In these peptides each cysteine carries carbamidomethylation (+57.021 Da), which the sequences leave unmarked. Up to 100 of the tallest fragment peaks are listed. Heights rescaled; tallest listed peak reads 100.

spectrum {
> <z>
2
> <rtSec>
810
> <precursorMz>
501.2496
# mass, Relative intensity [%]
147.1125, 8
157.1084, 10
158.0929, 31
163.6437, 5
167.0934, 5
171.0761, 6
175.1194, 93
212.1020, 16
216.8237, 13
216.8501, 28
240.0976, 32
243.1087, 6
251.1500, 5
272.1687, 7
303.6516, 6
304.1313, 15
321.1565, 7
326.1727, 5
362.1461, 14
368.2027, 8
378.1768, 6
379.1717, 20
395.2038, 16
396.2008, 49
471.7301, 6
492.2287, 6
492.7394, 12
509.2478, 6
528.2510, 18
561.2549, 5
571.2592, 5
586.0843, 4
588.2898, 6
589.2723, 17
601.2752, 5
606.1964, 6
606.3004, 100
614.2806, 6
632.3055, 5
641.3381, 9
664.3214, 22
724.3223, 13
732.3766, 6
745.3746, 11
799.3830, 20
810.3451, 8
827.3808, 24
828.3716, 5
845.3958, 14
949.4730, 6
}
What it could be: {"(-17.03)-QQRPNGYR": "confident"}
Modifications: cyclisation to pyroglutamate on the N-terminus; Backbone bonds with an ion: 6 of 7; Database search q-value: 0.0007; Protein: Immunoglobulin superfamily member 1 (IGSF1, A0AAA9SNC4); Observed mass: 1000.485 Da; Order not fixed by the main ion series: Q1-Q2
Interpreted peaks: 157.1084 is y1-H2O, 158.0929 is y1-NH3, 175.1194 is y1, 212.1020 is a2, 240.0976 is b2, 303.6516 is y5²⁺, 321.1565 is y2-NH3, 368.2027 is a3, 378.1768 is y3-NH3, 379.1717 is b3-NH3, 395.2038 is y3, 396.2008 is b3, 492.7394 is precursor-NH3²⁺, 509.2478 is y4, 589.2723 is y5-NH3, 606.3004 is y5, 664.3214 is b6, 745.3746 is y6-NH3, 799.3830 is a7, 827.3808 is b7

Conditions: In terms of species, the sample is from Bos taurus. Frozen pituitary tissue was bead-homogenised and the protein extracted, then digested with the PreOmics iST kit. Label-free LC-MS/MS used an M-Class UPLC coupled to a Q Exactive HF-X in random order. Proteins were quantified with MaxQuant. The sample: material: anterior pituitary; time: 21 weeks of age. The sample was digested using trypsin. The fragments were produced by HCD.